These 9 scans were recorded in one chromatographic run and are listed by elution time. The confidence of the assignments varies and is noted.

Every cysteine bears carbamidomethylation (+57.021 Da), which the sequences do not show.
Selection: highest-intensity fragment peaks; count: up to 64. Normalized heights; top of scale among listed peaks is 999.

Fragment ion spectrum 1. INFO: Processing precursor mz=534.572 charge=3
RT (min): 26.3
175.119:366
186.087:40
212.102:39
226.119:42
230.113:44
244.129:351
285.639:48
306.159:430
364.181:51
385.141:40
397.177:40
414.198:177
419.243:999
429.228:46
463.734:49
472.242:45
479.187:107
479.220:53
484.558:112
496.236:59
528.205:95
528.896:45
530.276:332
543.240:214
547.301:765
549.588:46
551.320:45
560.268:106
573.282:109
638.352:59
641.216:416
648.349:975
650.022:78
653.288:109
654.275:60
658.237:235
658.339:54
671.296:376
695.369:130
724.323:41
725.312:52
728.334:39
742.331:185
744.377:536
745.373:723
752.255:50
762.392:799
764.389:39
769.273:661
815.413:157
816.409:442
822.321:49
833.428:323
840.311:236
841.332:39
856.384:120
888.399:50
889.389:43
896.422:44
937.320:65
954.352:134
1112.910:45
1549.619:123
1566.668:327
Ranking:
1. KDS(ph)TEQANTQLMR | 0.80
2. KDST(ph)EQANTQLMR | 0.20
Source protein: Band 4.1-like protein 1 isoform X1 (LOC113098306, A0A6P6PF78)
Fragment matches, assuming the first:
419.243,y3
648.349,y5
762.392,y6
547.301,y4
769.273,b6
744.377,y6-18
816.409,y7-17
306.159,y2
641.216,b5
671.296,b6-98
175.119,y1
244.129,b2
530.276,y4-17
833.428,y7
840.311,b7
543.240,b5-98
742.331,b7-98
414.198,b4-98
815.413,y7-18
954.352,b8
856.384,b8-98
528.205,b9(2+)
937.320,b8-17
479.220,b9-98(2+)
752.255,b6-17
472.242,y8-18(2+)
528.896,prec-17(3+)
230.113,int. TQ
226.119,b2-18
186.087,int. AN
385.141,b6(2+)
212.102,int. TQ-18

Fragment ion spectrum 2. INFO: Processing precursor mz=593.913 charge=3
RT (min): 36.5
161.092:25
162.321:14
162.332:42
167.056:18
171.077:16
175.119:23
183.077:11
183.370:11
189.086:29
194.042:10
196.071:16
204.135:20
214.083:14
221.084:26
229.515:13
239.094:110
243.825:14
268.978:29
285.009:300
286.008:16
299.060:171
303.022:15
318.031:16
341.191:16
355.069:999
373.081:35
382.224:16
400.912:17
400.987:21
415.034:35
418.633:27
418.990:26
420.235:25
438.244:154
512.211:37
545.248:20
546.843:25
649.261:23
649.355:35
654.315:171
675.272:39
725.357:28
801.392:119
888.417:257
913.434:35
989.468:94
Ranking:
1. STS(ph)SGQYTSFSEPHGK | 0.40
2. STSS(ph)GQYTSFSEPHGK | 0.40
3. S(ph)TSSGQYTSFSEPHGK | 0.05
4. STSSGQY(ph)TSFSEPHGK | 0.05
Fragment matches, assuming the first:
888.417,y8
654.315,y6
438.244,y4
801.392,y7
989.468,y9
189.086,b2
161.092,a2
420.235,y4-18
204.135,y2
341.191,y3
171.077,b2-18

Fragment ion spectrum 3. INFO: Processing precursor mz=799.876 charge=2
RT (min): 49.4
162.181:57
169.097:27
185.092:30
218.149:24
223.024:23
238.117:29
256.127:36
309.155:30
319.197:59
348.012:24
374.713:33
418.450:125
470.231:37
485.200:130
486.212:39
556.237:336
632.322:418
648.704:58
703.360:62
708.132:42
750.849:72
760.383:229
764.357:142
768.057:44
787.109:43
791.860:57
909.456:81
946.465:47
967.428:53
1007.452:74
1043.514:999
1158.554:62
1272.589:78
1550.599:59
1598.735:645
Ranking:
1. APSANDPWGAPSETAK | 0.99
Mods: none; Theoretical neutral mass: 1597.7372 Da; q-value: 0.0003; Source protein: Epsin-1 isoform X1 (epn1b, A0A6P6RJK0)
Fragment matches:
1043.514,y10
1598.735,prec
632.322,y6
556.237,b6
760.383,y8
764.357,y15(2+)
485.200,int. PSAND
1272.589,y12
703.360,y7
1158.554,y11
319.197,y3
967.428,b10
946.465,y9
256.127,b3
309.155,b4-18
185.092,int. PS
238.117,b3-18
169.097,b2
218.149,y2

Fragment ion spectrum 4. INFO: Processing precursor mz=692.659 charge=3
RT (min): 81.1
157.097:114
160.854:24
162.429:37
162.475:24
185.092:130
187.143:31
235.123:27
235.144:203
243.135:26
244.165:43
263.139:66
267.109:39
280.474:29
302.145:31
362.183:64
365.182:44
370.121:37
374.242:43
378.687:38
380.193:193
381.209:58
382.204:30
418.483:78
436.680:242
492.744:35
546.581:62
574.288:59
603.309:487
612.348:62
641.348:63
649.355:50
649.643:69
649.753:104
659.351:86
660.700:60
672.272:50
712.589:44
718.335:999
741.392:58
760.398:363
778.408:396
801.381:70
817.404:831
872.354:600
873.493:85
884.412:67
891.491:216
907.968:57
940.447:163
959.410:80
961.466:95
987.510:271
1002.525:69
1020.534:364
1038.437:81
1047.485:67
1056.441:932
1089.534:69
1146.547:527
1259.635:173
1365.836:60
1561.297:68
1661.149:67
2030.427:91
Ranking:
1. EIHPSITLEPSPNY(ph)SSPK | 0.75
2. EIHPSITLEPSPNYSS(ph)PK | 0.15
Source protein: Disks large-associated protein 1-like isoform X1 (LOC113095751, A0A6P6P6V6)
Fragment matches, assuming the first:
1056.441,y9
872.354,y7
778.408,b7
1020.534,b9
760.398,b7-18
436.680,y7(2+)
891.491,b8
380.193,b3
157.097,y3-18(2+)
659.351,b6-18
1038.437,y9-18
649.643,y17(3+)
1002.525,b9-18
362.183,b3-18
641.348,int. PSITLE
244.165,y2
243.135,b2
Looks chimeric with: VYLVHEGYQGLVDGGDNIK, charge 3, m/z 692.68; its peaks: b2 263.139, y3 374.242, y6 603.309, b5 612.348, y7 718.335, b6 741.392, y8 817.404, y10 987.510, b9 1089.534, b11 1259.635

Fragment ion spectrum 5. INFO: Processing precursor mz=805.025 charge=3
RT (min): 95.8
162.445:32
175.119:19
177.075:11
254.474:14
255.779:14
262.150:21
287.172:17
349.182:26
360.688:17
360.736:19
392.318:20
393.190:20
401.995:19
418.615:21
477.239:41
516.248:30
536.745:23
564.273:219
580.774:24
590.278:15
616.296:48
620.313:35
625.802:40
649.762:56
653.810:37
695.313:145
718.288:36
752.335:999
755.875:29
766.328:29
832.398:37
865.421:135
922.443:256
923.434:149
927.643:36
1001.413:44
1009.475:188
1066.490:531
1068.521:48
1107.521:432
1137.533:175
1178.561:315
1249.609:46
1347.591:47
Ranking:
1. S(ph)TGALHAPDAFGAAGSGLGMSQSSR | 0.60
2. ST(ph)GALHAPDAFGAAGSGLGMSQSSR | 0.40
Source protein: CLIP-associating protein 2-like isoform X1 (LOC113062095, A0A6P6LSG5)
Fragment matches, assuming the first:
752.335,y7
1066.490,y11
1107.521,b12-98
1178.561,b13-98
922.443,y9
564.273,y5
1009.475,y10
1137.533,y12
695.313,y6
865.421,y8
1347.591,b14
1249.609,b14-98
1001.413,b10
477.239,y4
832.398,b9-98
653.810,b15-98(2+)
718.288,b7
620.313,b7-98
349.182,y3
262.150,y2
175.119,y1

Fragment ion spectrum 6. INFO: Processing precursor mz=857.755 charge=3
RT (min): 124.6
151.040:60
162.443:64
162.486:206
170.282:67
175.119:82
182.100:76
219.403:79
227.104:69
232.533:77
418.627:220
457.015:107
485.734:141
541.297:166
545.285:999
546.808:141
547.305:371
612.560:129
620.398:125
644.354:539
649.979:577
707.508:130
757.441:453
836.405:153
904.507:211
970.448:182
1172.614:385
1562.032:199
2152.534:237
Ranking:
1. RHAS(ph)LPLDVTDNPGNFIVPLCR | 0.90
Mods: phosphorylation on S4; Theoretical neutral mass: 2570.2465 Da; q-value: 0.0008
Fragment matches:
545.285,y4
644.354,y5
757.441,y6
1172.614,y10
547.305,b5-98
904.507,y7
970.448,b8
175.119,y1

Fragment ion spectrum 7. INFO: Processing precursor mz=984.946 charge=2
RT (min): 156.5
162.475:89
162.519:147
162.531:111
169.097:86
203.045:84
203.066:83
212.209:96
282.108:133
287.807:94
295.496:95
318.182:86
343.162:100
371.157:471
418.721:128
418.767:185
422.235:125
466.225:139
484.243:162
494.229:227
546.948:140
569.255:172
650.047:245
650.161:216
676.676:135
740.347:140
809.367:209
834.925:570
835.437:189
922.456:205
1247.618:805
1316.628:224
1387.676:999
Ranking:
1. DSPALAS(ph)PDLLSEVSEMK | 0.90
Mods: phosphorylation on S7; Theoretical neutral mass: 1967.8799 Da; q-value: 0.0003; Source protein: Ankyrin-2b isoform X1 (ank2b, A0A6P6PQP8)
Fragment matches:
1387.676,y13-98
1247.618,y11
834.925,y16-98(2+)
371.157,b4
494.229,y4
1316.628,y12-98
809.367,y7
922.456,y8
484.243,b5
466.225,b5-18
282.108,b3-18
343.162,a4
169.097,int. PA
203.066,b2

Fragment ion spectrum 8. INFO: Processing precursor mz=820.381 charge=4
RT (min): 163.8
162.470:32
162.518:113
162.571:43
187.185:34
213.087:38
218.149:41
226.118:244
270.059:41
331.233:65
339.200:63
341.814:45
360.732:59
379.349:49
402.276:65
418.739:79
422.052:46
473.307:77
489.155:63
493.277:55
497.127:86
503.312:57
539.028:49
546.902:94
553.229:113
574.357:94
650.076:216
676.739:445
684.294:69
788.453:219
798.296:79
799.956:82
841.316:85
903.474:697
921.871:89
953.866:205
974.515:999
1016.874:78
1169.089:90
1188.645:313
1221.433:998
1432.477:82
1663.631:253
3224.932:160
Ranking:
1. HSHM(ox)SSSGS(ph)INMLESPQLATLADDVTAALAK | 0.20
2. HSHM(ox)S(ph)SSGSINMLESPQLATLADDVTAALAK | 0.15
3. HSHM(ox)SS(ph)SGSINMLESPQLATLADDVTAALAK | 0.15
4. HSHM(ox)SSS(ph)GSINMLESPQLATLADDVTAALAK | 0.15
5. other | 0.35
Fragment matches, assuming the first:
974.515,y10
1221.433,b11
903.474,y9
676.739,b12(2+)
1188.645,y12
1663.631,b15-18
226.118,int. PQ
788.453,y8
953.866,b17(2+)
574.357,y6
841.316,b15(2+)
473.307,y5
684.294,b13-98(2+)
402.276,y4
331.233,y3
339.200,int. PQL
218.149,y2

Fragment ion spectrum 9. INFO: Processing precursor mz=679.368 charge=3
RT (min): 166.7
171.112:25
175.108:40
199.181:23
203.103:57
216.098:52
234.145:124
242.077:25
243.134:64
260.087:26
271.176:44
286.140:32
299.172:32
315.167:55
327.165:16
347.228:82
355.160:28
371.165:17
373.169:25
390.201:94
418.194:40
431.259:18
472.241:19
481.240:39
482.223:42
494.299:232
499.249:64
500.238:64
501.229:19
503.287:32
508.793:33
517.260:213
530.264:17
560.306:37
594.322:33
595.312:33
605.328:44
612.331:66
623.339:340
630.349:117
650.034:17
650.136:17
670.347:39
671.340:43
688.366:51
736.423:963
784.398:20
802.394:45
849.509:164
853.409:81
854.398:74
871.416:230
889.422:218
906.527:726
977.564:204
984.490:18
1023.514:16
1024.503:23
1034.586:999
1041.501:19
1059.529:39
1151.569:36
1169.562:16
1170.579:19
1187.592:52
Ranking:
1. TTTNVLGDSIGAGIIEFLSK | 0.99
Mods: none; Theoretical neutral mass: 2035.0837 Da; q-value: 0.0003
Fragment matches:
1034.586,y10
736.423,y6
906.527,y8
623.339,y5
494.299,y4
871.416,b9-18
889.422,b9
517.260,b5
977.564,y9
849.509,y7
234.145,y2
630.349,b6
390.201,a4
347.228,y3
612.331,b6-18
500.238,b5-17
499.249,b5-18
243.134,int. IE
203.103,b2
315.167,int. TNV
1187.592,b13
216.098,int. TN
802.394,b8
605.328,y5-18
418.194,b4
175.108,a2
1059.529,b11
670.347,b7-17
508.793,y10-18(2+)
286.140,b3-18
299.172,int. IGAG
503.287,int. IIEF
260.087,int. GDS
171.112,int. LG
242.077,int. GDS-18
373.169,int. LGDS
984.490,b10-18

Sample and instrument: The sample material stems from Carassius carassius. The sample was digested using trypsin. Source instrument: Q Exactive.